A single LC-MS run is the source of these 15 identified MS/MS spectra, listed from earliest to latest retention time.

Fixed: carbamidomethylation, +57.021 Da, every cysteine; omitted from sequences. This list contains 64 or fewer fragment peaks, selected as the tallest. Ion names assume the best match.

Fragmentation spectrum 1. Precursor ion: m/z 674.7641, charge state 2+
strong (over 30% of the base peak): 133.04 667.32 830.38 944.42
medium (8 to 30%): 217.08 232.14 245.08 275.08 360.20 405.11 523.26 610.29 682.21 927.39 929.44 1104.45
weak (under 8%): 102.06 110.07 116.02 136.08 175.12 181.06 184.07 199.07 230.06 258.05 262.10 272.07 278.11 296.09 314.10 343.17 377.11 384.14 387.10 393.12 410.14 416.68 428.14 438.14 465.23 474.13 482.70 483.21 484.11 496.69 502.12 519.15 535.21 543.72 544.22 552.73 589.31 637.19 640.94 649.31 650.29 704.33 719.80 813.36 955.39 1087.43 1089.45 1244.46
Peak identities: 175.12 y1 +R, 232.14 y2 +G, 360.20 y3 +Q, 523.26 y4 +Y, 610.29 y5 +S, 667.32 y6 +G, 830.38 y7 +Y, 944.42 y8 +N, 1104.45 y9 +C, 552.73 y9^2, 245.08 b2 +DE, 405.11 b3 +C, 519.15 b4 +N, 682.21 b5 +Y, 343.17 y3-17, 649.31 y6-18, 650.29 y6-17, 813.36 y7-17, 927.39 y8-17, 1087.43 y9-17, 543.72 y9-18^2, 544.22 y9-17^2, 387.10 b3-18, 502.12 b4-17, 217.08 a2, 377.11 a3, 275.08 int(CN), 278.11 int(NY), 438.14 int(CNY), 102.06 imm E, 133.04 imm C(cam), 136.08 imm Y
ID: DECNYGSYQGR
Match probability: 99%
Could also be: none close

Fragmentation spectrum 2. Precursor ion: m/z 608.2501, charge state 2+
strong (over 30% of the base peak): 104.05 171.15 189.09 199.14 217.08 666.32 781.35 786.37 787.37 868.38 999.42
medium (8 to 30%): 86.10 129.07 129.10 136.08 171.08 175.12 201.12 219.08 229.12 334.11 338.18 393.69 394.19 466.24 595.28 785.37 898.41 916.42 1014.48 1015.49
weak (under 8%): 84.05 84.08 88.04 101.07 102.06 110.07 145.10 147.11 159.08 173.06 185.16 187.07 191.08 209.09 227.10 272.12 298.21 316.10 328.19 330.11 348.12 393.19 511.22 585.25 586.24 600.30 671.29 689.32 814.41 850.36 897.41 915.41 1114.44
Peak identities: 175.12 y1 +R, 338.18 y2 +Y, 466.24 y3 +Q, 595.28 y4 +E, 666.32 y5 +A, 781.35 y6 +D, 868.38 y7 +S, 999.42 y8 +M, 1114.44 y9 +D, 217.08 b2 +TD, 348.12 b3 +M, 850.36 y7-18, 330.11 b3-18, 189.09 a2, 159.08 int(DA-28), 187.07 int(DA), 191.08 int(MS-28), 219.08 int(MS), 316.10 int(DMS-18), 334.11 int(DMS), 84.05 imm E-18, 88.04 imm D, 101.07 imm Q, 102.06 imm E, 104.05 imm M, 136.08 imm Y
ID: TDMSDAEQYR
Match probability: 99%
Could also be: none close

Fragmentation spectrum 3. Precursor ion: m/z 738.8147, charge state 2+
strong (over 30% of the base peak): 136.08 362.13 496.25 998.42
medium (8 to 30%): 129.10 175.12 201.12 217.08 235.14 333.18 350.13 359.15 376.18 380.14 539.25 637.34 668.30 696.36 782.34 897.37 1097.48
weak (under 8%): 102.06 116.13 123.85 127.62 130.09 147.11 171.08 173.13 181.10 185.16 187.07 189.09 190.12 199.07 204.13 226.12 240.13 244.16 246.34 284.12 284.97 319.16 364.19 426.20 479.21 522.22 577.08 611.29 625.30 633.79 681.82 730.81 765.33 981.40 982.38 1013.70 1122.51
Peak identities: 175.12 y1 +R, 496.25 y4 +GTY, 668.30 y6 +GD, 782.34 y7 +N, 897.37 y8 +D, 998.42 y9 +T, 1097.48 y10 +V, 217.08 b2 +DT, 380.14 b3 +Y, 479.21 b4 +V, 765.33 y7-17, 981.40 y9-17, 199.07 b2-18, 362.13 b3-18, 189.09 a2, 173.13 int(VT-28), 201.12 int(VT), 364.19 int(TYV), 136.08 imm Y
ID: DTYVTDNGDGTYR
Match probability: 99%
Could also be: none close

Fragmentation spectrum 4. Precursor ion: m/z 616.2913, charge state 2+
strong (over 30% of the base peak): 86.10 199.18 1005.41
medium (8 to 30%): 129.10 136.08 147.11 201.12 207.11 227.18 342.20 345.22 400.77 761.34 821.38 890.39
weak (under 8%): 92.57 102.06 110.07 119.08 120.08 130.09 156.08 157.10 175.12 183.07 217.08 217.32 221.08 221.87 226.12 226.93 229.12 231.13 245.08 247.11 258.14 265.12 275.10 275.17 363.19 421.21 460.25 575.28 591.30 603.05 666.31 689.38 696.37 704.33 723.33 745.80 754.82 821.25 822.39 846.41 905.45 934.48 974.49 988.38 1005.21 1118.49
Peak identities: 175.12 y1 +R, 345.22 y3 +LG, 460.25 y4 +D, 575.28 y5 +D, 761.34 y7 +GE, 890.39 y8 +E, 1005.41 y9 +D, 1118.49 y10 +I, 227.18 b2 +II, 342.20 b3 +D, 988.38 y9-17, 199.18 a2, 201.12 int(ID-28), 217.08 int(DE-28), 229.12 int(ID), 245.08 int(DE), 86.10 imm L/I, 102.06 imm E
ID: IIDEGEDDLGR
Match probability: 99%
Could also be: none close

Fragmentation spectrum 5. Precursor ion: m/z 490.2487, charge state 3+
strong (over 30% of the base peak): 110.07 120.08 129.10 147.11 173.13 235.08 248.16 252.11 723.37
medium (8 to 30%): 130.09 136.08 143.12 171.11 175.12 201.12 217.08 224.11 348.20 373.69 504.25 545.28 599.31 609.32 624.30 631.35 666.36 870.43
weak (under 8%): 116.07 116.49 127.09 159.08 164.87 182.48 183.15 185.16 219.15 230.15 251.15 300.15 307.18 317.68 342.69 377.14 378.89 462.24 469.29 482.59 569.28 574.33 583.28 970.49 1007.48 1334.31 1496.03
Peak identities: 147.11 y1 +K, 248.16 y2 +T, 624.30 y5 +FND, 723.37 y6 +V, 870.43 y7 +F, 1007.48 y8 +H, 504.25 y8^2, 609.32 y10^2 +PL, 252.11 b2 +NH, 462.24 b4 +PL, 599.31 b5 +H, 300.15 b5^2, 373.69 b6^2 +F, 129.10 y1-18, 130.09 y1-17, 230.15 y2-18, 116.07 y2-17^2, 235.08 b2-17, 224.11 a2, 217.08 int(DT), 348.20 int(HPL), 377.14 int(FND), 110.07 imm H, 120.08 imm F
ID: NHPLHFVFNDTK
Match probability: 99%
Could also be: none close

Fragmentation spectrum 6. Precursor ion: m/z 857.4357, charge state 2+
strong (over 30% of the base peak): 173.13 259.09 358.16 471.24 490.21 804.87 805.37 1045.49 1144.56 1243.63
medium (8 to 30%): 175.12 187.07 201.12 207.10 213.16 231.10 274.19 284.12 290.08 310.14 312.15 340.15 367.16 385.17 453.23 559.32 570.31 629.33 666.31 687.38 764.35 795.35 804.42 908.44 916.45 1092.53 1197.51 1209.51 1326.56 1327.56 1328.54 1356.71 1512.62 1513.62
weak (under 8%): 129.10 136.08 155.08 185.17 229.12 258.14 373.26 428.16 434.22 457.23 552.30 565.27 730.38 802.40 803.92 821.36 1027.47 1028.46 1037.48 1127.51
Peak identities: 175.12 y1 +R, 274.19 y2 +V, 373.26 y3 +V, 559.32 y5 +GE, 687.38 y6 +Q, 802.40 y7 +D, 916.45 y8 +N, 1045.49 y9 +E, 1144.56 y10 +V, 1243.63 y11 +V, 1356.71 y12 +L, 259.09 b2 +EE, 358.16 b3 +V, 471.24 b4 +L, 570.31 b5 +V, 1028.46 y9-17, 340.15 b3-18, 453.23 b4-18, 552.30 b5-18, 231.10 a2, 185.17 int(VL-28), 187.07 int(GE), 201.12 int(EV-28), 213.16 int(VL), 229.12 int(EV)
ID: EEVLVVENDQGEVVR
Match probability: 99%
Could also be: none close

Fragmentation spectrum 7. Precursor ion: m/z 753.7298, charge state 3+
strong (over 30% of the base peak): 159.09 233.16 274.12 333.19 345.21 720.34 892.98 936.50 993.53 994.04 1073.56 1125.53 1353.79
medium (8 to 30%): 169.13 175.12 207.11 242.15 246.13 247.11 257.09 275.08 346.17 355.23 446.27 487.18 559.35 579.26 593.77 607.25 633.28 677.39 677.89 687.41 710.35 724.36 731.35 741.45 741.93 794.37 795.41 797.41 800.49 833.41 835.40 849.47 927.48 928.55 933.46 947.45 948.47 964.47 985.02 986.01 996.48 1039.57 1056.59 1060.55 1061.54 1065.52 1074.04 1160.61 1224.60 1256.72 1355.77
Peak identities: 333.19 y2 +WK, 446.27 y3 +L, 559.35 y4 +I, 687.41 y5 +Q, 800.49 y6 +L, 928.55 y7 +Q, 1056.59 y8 +Q, 1256.72 y10 +TV, 1353.79 y11 +P, 677.39 y11^2, 741.45 y12^2 +K, 849.47 y14^2 +SE, 892.98 y15^2 +S, 936.50 y16^2 +S, 993.53 y17^2 +N, 1073.56 y18^2 +C, 274.12 b2 +IC, 1039.57 y8-17, 985.02 y17-17^2, 593.77 b11-17^2, 246.13 a2, 242.15 int(QL), 275.08 int(CN), 355.23 int(LQI), 159.09 imm W, 677.89 y11^2 13C, 994.04 y17^2 13C
ID: ICNSSSEKPTVQQLQILWK
Match probability: 99%
Could also be: none close

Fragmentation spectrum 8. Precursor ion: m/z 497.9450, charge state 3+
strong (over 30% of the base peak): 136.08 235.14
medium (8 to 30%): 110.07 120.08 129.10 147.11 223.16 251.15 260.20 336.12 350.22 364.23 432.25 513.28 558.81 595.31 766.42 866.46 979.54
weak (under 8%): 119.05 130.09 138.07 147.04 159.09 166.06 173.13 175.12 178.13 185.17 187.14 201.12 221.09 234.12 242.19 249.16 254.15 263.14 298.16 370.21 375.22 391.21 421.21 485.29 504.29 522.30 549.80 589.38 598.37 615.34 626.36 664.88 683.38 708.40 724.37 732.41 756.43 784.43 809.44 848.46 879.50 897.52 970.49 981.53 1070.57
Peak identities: 147.11 y1 +K, 260.20 y2 +L, 375.22 y3 +D, 432.25 y4 +G, 595.31 y5 +Y, 298.16 y5^2, 708.40 y6 +I, 809.44 y7 +T, 866.46 y8 +G, 979.54 y9 +I, 558.81 y10^2 +H, 615.34 y11^2 +L, 664.88 y12^2 +V, 263.14 b2 +YV, 513.28 b4 +LH, 626.36 b5 +I, 683.38 b6 +G, 784.43 b7 +T, 897.52 b8 +I, 129.10 y1-18, 130.09 y1-17, 242.19 y2-18, 848.46 y8-18, 549.80 y10-18^2, 766.42 b7-18, 879.50 b8-18, 235.14 a2, 485.29 a4, 598.37 a5, 221.09 int(YG), 223.16 int(LH-28), 251.15 int(LH), 336.12 int(YGD), 350.22 int(VLH), 364.23 int(LHI), 110.07 imm H, 136.08 imm Y
ID: YVLHIGTIYGDLK
Match probability: 99%
Could also be: none close

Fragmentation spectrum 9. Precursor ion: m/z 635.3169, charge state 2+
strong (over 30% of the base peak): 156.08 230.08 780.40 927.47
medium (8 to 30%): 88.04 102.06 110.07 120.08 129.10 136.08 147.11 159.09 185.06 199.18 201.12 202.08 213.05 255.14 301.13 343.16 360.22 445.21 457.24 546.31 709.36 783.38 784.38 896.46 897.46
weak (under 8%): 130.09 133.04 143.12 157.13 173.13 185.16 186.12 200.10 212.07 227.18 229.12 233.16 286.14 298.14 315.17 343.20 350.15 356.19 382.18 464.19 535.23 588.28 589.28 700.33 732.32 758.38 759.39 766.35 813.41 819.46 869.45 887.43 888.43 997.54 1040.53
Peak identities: 147.11 y1 +K, 360.22 y3 +NV, 546.31 y4 +W, 709.36 y5 +Y, 780.40 y6 +A, 927.47 y7 +F, 230.08 b2 +DN, 343.16 b3 +L, 129.10 y1-18, 130.09 y1-17, 343.20 y3-17, 212.07 b2-18, 213.05 b2-17, 88.04 a1, 202.08 a2, 315.17 a3, 301.13 int(WN), 350.15 int(YW), 382.18 int(FAY), 464.19 int(YWN), 120.08 imm F, 136.08 imm Y, 159.09 imm W
ID: DNLFAYWNVK
Match probability: 99%
Could also be: none close

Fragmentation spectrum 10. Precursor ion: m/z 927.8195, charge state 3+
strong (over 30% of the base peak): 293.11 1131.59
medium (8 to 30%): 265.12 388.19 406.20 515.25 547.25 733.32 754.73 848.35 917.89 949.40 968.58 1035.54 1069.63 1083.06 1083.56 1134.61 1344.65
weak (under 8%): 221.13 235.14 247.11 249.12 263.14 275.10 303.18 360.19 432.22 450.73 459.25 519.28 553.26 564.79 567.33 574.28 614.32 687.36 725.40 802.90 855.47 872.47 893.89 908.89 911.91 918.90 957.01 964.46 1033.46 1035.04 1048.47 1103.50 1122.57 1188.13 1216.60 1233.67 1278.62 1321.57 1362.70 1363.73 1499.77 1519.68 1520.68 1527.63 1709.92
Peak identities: 567.33 y5, 725.40 y7 +SA, 872.47 y8 +F, 1035.54 y9 +Y, 1134.61 y10 +V, 1233.67 y11 +V, 1362.70 y12 +E, 1499.77 y13 +H, 1709.92 y15 +PL, 855.47 y15^2, 1083.06 y19^2, 1131.59 y20^2 +P, 1188.13 y21^2 +L, 293.11 b2 +EY, 406.20 b3 +L, 519.28 b4 +L, 1122.57 y20-18^2, 275.10 b2-18, 388.19 b3-18, 265.12 a2, 235.14 int(VY-28), 263.14 int(VY), 553.26 int(PPETQ), 1083.56 y19^2 13C
ID: EYLLPPETQPLHEVVYFSAAHALR with an M+1 precursor
Match probability: 90%
Could also be: none close

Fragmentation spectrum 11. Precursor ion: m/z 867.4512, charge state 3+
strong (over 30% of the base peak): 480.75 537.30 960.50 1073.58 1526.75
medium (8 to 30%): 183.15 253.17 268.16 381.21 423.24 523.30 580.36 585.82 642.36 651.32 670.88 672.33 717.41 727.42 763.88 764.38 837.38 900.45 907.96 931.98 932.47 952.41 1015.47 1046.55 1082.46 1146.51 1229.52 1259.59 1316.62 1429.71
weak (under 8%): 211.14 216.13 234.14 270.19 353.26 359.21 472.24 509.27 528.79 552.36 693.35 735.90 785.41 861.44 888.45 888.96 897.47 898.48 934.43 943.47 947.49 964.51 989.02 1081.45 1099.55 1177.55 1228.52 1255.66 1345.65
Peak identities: 234.14 y2 +SK, 381.21 y3 +F, 509.27 y4 +Q, 672.33 y5 +Y, 785.41 y6 +I, 900.45 y7 +D, 1015.47 y8 +D, 1146.51 y9 +M, 1259.59 y10 +L, 1316.62 y11 +G, 1429.71 y12 +L, 1526.75 y13 +P, 763.88 y13^2, 270.19 b2 +IR, 580.36 b6, 717.41 b7 +H, 359.21 b7^2, 423.24 b8^2 +Q, 960.50 b9 +D, 480.75 b9^2, 1073.58 b10 +L, 537.30 b10^2, 585.82 b11^2 +P, 642.36 b12^2 +L, 670.88 b13^2 +G, 727.42 b14^2 +L, 907.96 b17^2 +MDD, 964.51 b18^2 +I, 216.13 y2-18, 253.17 b2-17, 943.47 b9-17, 472.24 b9-17^2, 528.79 b10-17^2, 552.36 a6, 861.44 precursor-17^3, 183.15 int(LP-28), 211.14 int(LP), 268.16 int(PLG)
ID: IRPGGVHQDLPLGLMDDIYQFSK with an M+1 precursor
Match probability: 90%
Could also be: none close

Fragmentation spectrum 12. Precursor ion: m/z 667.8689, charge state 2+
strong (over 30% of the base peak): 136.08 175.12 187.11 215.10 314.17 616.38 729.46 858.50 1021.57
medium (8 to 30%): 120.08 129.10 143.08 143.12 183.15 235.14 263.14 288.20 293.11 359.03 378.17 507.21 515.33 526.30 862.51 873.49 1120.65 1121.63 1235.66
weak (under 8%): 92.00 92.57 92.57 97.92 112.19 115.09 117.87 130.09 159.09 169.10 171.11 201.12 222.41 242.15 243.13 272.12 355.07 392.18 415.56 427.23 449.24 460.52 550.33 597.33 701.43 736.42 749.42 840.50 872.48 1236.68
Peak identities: 175.12 y1 +R, 288.20 y2 +L, 515.33 y4 +NL, 616.38 y5 +T, 729.46 y6 +L, 858.50 y7 +E, 1021.57 y8 +Y, 1120.65 y9 +V, 1235.66 y10 +D, 215.10 b2 +VD, 314.17 b3 +V, 840.50 y7-18, 187.11 a2, 235.14 int(VY-28), 243.13 int(EL), 263.14 int(VY), 293.11 int(YE), 378.17 int(DVY), 392.18 int(VYE), 507.21 int(DVYE), 136.08 imm Y
ID: VDVYELTNLLR
Match probability: 99%
Could also be: none close

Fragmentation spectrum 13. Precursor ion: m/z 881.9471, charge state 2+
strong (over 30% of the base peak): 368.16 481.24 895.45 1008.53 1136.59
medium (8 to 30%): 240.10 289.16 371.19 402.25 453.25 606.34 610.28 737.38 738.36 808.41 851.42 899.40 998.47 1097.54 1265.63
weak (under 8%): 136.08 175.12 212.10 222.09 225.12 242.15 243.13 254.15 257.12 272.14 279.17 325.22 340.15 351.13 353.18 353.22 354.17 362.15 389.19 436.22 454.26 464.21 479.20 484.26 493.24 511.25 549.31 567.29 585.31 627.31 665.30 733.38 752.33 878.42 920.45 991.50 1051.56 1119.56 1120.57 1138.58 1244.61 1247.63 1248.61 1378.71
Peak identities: 175.12 y1 +R, 289.16 y2 +N, 402.25 y3 +L, 549.31 y4 +F, 606.34 y5 +G, 737.38 y6 +M, 808.41 y7 +A, 895.45 y8 +S, 1008.53 y9 +L, 1136.59 y10 +Q, 1265.63 y11 +E, 1378.71 y12 +L, 257.12 b2 +QQ, 627.31 b5 +QLE, 272.14 y2-17, 878.42 y8-17, 991.50 y9-17, 1119.56 y10-17, 1248.61 y11-17, 240.10 b2-17, 368.16 b3-17, 481.24 b4-17, 610.28 b5-17, 851.42 b7-17, 225.12 int(LE-18), 242.15 int(QL), 243.13 int(LE), 353.18 int(QLE-18), 371.19 int(QLE)
ID: QQQLEQLSAMGFLNR
Match probability: 99%
Could also be: none close

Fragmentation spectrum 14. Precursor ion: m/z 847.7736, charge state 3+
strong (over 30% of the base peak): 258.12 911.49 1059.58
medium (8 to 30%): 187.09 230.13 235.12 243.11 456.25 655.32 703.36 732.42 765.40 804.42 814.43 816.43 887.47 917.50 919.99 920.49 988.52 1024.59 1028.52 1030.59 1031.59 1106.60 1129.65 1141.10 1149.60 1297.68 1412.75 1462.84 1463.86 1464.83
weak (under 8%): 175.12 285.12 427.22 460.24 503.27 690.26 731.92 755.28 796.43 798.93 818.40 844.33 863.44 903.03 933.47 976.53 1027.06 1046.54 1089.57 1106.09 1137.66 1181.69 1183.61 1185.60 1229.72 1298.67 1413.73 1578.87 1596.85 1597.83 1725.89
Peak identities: 460.24 y4, 814.43 y7 +PTR, 911.49 y8 +P, 456.25 y8^2, 1024.59 y9 +L, 1137.66 y10 +I, 1297.68 y11 +C, 1596.85 y14 +ALD, 798.93 y14^2, 1725.89 y15 +E, 863.44 y15^2, 919.99 y16^2 +L, 976.53 y17^2 +L, 1027.06 y18^2 +T, 1106.09 y20^2 +GT, 1149.60 y21^2 +S, 243.11 b3 +GNA, 1089.57 b21^2, 796.43 y7-18, 1141.10 y21-17^2, 920.49 y16^2 13C, 1106.60 y20^2 13C
ID: GNASGTTLLEALDCILPPTRPTDK with an M+1 precursor
Match probability: 90%
Could also be: none close
Probable co-eluting peptide: CMLSNTTAIAEAWAR/2 at m/z 847.90, with 175.12 y1, 503.27 y4, 703.36 y6, 816.43 y7, 887.47 y8, 988.52 y9

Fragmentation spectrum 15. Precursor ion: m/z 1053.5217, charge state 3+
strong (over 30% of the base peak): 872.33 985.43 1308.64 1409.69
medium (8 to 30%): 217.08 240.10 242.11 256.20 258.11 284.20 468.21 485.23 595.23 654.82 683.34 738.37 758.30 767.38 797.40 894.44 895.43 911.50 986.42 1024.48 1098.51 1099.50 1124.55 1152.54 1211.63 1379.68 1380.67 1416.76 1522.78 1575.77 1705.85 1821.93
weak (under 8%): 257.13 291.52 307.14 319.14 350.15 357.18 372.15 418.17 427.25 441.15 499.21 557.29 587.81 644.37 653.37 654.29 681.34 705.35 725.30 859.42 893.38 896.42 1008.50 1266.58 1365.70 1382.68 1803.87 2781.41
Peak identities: 307.14 y2 +CK, 595.23 y4 +CQ, 758.30 y5 +Y, 872.33 y6 +N, 985.43 y7 +L, 1098.51 y8 +L, 1308.64 y10 +PL, 654.82 y10^2, 1409.69 y11 +T, 705.35 y11^2, 1522.78 y12 +I, 258.11 b2 +EQ, 499.21 b5 +PGS, 725.30 b7 +PE, 1024.48 b9 +WI, 1152.54 b10 +Q, 1380.67 b12 +LD, 418.17 y3-17, 240.10 b2-18, 893.38 b8-18, 242.11 int(PGS), 257.13 int(QQ), 357.18 int(QLD), 372.15 int(DQQ), 468.21 int(PGSPE), 485.23 int(QLDQ), 654.29 int(PGSPEW)
ID: EQPGSPEWIQLDQQITPLLLNYCQCK
Match probability: 90%
Could also be: none close

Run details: Sample source (organism): Homo sapiens. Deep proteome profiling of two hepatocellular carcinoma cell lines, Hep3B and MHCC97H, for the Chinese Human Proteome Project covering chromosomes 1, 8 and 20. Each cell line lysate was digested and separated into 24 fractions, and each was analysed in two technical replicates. The sample: run type: fraction series; strain: Hep3B; material: cells; health: hepatocellular carcinoma; method: Q Exactive, data-dependent LC-MS/MS; fraction: fraction 14. The fragmentation method was HCD.